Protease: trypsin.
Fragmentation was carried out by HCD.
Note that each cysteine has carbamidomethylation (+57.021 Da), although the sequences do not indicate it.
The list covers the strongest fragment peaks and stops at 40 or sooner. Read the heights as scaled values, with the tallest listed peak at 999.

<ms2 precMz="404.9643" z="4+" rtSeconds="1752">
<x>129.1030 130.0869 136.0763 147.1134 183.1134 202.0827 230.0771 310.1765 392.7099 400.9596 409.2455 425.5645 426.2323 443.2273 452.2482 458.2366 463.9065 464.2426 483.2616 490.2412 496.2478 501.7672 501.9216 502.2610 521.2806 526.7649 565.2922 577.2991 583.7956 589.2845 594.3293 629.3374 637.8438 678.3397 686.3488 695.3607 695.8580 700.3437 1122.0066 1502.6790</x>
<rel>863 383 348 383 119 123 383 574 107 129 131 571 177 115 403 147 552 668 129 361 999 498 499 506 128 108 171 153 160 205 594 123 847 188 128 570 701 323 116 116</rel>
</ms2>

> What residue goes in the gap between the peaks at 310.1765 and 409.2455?
A gap of 99.0690 fits valine (V), residue mass 99.0684.

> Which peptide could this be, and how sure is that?
LNDSGKNWRHVYK
Probability: 99%
Close rivals: none close

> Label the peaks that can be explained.
129.1030 (y1-H2O); 130.0869 (y1-NH3); 136.0763 (imm. Y); 147.1134 (y1); 202.0827 (int ND-CO); 230.0771 (int ND); 310.1765 (y2); 409.2455 (y3); 425.5645 (y10³⁺); 463.9065 (y11³⁺); 464.2426 (y11³⁺ M+1); 501.7672 (y7²⁺); 501.9216 (y12³⁺); 502.2610 (y12³⁺ M+1); 594.3293 (y9²⁺); 637.8438 (y10²⁺); 686.3488 (y11-H2O²⁺); 695.3607 (y11²⁺); 695.8580 (y11²⁺ M+1)

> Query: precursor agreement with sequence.
That is an error of +3.8 ppm, since the calculated m/z is 404.9628.

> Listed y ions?
y1, y2, y3, y7, y9, y10, y11 and y12.

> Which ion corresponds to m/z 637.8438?
m/z 637.8438, ion y10²⁺, the last 10 residues (SGKNWRHVYK), charge 2+.

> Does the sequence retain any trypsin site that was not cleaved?
2, on the C-terminal side of K6 and R9.